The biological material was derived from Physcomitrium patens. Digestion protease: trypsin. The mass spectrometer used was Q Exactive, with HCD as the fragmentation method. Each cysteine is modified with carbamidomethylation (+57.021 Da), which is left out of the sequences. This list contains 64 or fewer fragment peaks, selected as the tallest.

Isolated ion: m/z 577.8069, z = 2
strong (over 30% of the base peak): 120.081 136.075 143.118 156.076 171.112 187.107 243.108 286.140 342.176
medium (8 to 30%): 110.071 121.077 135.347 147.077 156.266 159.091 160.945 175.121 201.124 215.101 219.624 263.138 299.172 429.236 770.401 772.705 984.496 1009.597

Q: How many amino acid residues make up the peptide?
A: Peptide length = 11 residues.

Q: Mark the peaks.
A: y1 (156.076) | y2 (243.108) | y3 (342.176) | y7 (770.401) | y9 (984.496) | b2 (171.112) | b3 (286.140) | a2 (143.118) | int VS (187.107) | int DV (215.101) | int VDTL (429.236) | imm. H (110.071)

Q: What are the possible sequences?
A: GLDVDTLVVSH (confidence 0.99)

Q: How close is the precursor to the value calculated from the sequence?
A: Calc. m/z 577.8062, error +1.2 ppm.

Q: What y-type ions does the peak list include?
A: y1, y2, y3, y7 and y9.

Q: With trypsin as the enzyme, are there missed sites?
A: None.

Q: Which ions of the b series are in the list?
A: b2 and b3.